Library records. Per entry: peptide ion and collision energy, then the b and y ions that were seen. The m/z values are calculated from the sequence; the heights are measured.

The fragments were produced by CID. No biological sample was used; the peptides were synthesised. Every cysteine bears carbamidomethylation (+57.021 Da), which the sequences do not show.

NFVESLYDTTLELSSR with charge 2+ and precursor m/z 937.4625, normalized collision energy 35
262.119 1 b2
262.151 1 y2
349.183 16 y3
361.187 10 b3
453.748 1 y8^2+
462.267 22 y4
490.230 6 b4
511.262 1 y9^2+
577.262 3 b5
591.310 35 y5
649.335 1 y11^2+
690.346 13 b6
692.851 1 y12^2+
704.394 20 y6
757.373 1 y13^2+
805.441 18 y7
806.907 8 y14^2+
853.409 14 b7
880.441 1 y15^2+
906.489 22 y8
968.436 6 b8
1021.516 54 y9
1069.484 9 b9
1170.531 5 b10
1184.579 100 y10
1283.615 6 b11
1297.663 13 y11
1384.695 25 y12
1412.658 14 b12
1513.738 23 y13
1525.742 15 b13
1612.774 13 b14
1612.807 13 y14
1699.806 1 b15

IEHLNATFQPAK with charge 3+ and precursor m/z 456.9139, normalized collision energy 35
147.113 3 y1
158.105 1 y3^2+
190.600 1 b3^2+
218.150 1 y2
222.134 1 y4^2+
243.134 7 b2
247.142 1 b4^2+
295.668 18 y5^2+
304.164 6 b5^2+
315.203 40 y3
339.682 8 b6^2+
346.192 15 y6^2+
380.193 5 b3
381.711 47 y7^2+
390.206 26 b7^2+
438.732 4 y8^2+
443.261 24 y4
463.740 3 b8^2+
493.277 4 b4
495.274 3 y9^2+
527.769 15 b9^2+
563.804 6 y10^2+
576.296 2 b10^2+
590.330 100 y5
607.320 10 b5
611.814 5 b11^2+
628.325 16 y11^2+
678.357 20 b6
691.377 19 y6
762.414 9 y7
779.405 10 b7
876.457 1 y8
926.473 1 b8
989.541 1 y9
1054.532 1 b9

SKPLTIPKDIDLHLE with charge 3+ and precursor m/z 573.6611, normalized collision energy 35
199.605 2 y3^2+
216.134 8 b2
256.147 1 y4^2+
261.145 4 y2
264.163 1 b5^2+
313.187 2 b3
369.231 1 b7^2+
370.203 1 y6^2+
398.203 2 y3
426.271 4 b4
433.279 1 b8^2+
491.764 6 y8^2+
511.287 11 y4
527.319 4 b5
540.290 7 y9^2+
547.334 6 b10^2+
604.848 12 b11^2+
626.314 1 y5
640.403 3 b6
647.356 3 y11^2+
661.390 2 b12^2+
729.919 4 b13^2+
737.456 3 b7
739.398 10 y6
752.424 100 y13^2+
786.461 5 b14^2+
816.472 1 y14^2+
854.425 2 y7
865.551 1 b8
980.578 1 b9
982.520 1 y8
1079.573 2 y9
1192.657 1 y10

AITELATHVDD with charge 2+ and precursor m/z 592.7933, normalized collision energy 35
185.128 4 b2
249.072 16 y2
286.176 3 b3
329.146 1 y6^2+
348.140 8 y3
415.219 4 b4
419.227 6 b8^2+
450.209 1 y8^2+
468.761 4 b9^2+
485.199 9 y4
500.733 14 y9^2+
526.275 100 b10^2+
528.303 14 b5
557.275 2 y10^2+
586.247 6 y5
599.340 3 b6
657.284 18 y6
700.388 6 b7
770.368 8 y7
837.446 27 b8
899.411 5 y8
936.515 45 b9
1000.458 18 y9
1051.542 13 b10
1113.542 1 y10

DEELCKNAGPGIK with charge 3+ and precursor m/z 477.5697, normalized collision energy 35
147.113 1 y1
159.113 2 y3^2+
207.639 2 y4^2+
236.150 2 y5^2+
245.077 30 b2
260.197 1 y2
271.668 2 y6^2+
317.218 1 y3
328.690 2 y7^2+
374.119 13 b3
388.168 5 b6^2+
392.737 13 y8^2+
414.271 12 y4
445.190 19 b7^2+
471.293 100 y5
472.753 3 y9^2+
487.203 2 b4
509.219 4 b9^2+
542.330 12 y6
557.745 3 b10^2+
586.256 5 b11^2+
593.816 64 y11^2+
642.798 4 b12^2+
647.234 6 b5
656.373 11 y7
658.337 2 y12^2+
775.329 3 b6
784.468 2 y8
889.372 2 b7
960.409 1 b8
1017.431 1 b9

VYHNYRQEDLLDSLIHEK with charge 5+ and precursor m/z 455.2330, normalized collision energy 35
138.410 1 y3^3+
147.113 1 y1
176.104 1 y4^3+
200.603 1 b3^2+
207.111 1 y3^2+
242.810 1 y6^3+
263.139 2 b2
263.653 2 y4^2+
276.155 2 y2
278.473 1 b6^3+
281.152 3 y7^3+
318.847 21 y8^3+
320.195 3 y5^2+
321.159 1 b7^3+
339.156 1 b5^2+
356.541 6 y9^3+
363.711 16 y6^2+
364.174 7 b8^3+
394.884 1 y10^3+
400.198 2 b3
402.516 30 b9^3+
413.214 8 y3
417.206 1 b6^2+
421.224 100 y7^2+
437.898 4 y11^3+
440.211 7 b10^3+
477.766 48 y8^2+
477.905 48 b11^3+
480.584 1 y12^3+
481.236 1 b7^2+
514.241 1 b4
516.248 4 b12^3+
526.298 8 y4
532.618 3 y13^3+
534.308 7 y9^2+
545.258 4 b13^3+
545.757 4 b8^2+
582.953 1 b14^3+
591.822 2 y10^2+
603.270 53 b9^2+
624.987 2 y15^3+
639.382 3 y5
656.343 1 y11^2+
659.812 65 b10^2+
677.304 1 b5
716.354 3 b11^2+
720.372 1 y12^2+
726.414 3 y6
773.868 2 b12^2+
798.423 1 y13^2+
817.384 1 b13^2+
833.405 1 b6
841.441 1 y7
873.926 1 b14^2+
930.468 1 b15^2+

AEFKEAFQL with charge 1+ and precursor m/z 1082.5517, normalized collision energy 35
348.155 4 b3
407.229 1 y3
476.250 20 b4
478.266 1 y4
605.293 31 b5
607.309 2 y5
676.330 41 b6
735.404 14 y6
823.398 100 b7
882.472 51 y7
951.457 98 b8
1011.515 1 y8